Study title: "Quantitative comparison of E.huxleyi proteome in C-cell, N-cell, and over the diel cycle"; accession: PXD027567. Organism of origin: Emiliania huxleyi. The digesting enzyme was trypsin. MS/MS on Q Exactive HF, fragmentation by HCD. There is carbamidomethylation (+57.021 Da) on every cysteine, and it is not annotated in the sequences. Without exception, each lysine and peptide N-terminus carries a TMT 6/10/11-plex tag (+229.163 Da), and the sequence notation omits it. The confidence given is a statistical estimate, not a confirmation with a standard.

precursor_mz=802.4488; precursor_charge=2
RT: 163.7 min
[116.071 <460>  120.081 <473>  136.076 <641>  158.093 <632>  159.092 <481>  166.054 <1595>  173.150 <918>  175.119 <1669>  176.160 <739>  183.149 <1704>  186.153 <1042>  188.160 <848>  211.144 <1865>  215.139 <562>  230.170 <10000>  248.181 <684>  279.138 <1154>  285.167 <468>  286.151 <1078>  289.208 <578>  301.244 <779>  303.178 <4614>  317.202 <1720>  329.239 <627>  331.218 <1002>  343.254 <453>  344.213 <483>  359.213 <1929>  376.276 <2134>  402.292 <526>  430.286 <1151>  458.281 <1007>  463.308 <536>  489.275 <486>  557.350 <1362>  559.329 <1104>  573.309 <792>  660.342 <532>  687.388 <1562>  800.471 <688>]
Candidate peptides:
1) SLEQLVSISDQR (99%)
Modifications: only the fixed ones
Formula: C65[13C]4H119N18[15N]O24
Precursor error: +3.2 ppm
Share of listed intensity explained: 50%
Backbone bonds with an ion: 7 of 11
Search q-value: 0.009
Source protein: COP9 signalosome complex subunit 4 (EMIHUDRAFT_415737, R1ELX6)
Protein's organism: Emiliania huxleyi
Measured neutral mass: 1602.883 Da
Order not shown by the fragments: V6-D10
Peak assignments:
175.119	y1+
303.178	y2+
317.202	b1+
430.286	b2+
559.329	b3+
687.388	b4+
800.471	b5+
158.093	y1-NH3+
285.167	y2-H2O+
286.151	y2-NH3+
289.208	a1+
402.292	a2+
230.170	tag ion